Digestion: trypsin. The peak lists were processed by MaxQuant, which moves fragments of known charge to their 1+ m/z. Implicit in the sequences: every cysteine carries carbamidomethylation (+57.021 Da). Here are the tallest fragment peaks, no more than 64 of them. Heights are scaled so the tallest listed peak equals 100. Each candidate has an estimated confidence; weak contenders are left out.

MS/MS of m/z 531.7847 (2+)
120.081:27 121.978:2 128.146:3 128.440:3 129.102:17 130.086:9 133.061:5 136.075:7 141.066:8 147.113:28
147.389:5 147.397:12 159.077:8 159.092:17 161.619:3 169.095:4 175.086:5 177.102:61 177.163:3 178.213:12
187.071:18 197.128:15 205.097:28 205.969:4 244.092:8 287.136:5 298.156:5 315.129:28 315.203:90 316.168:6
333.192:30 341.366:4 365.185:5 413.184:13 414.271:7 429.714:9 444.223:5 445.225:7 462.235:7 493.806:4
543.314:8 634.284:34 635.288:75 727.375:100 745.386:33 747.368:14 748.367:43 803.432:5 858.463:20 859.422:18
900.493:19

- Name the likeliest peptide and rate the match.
  GFLW(ox)EVPAK
Match confidence: very likely

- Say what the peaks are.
  120.08,immonium F
129.10,y1-H2O
130.09,y1-NH3
147.11,y1
159.09,immonium W
177.10,a2
197.13,int VP
205.10,b2
315.20,y3
316.17,int LW(ox)
414.27,y4
543.31,y5
727.38,y6-H2O
745.39,y6
748.37,b6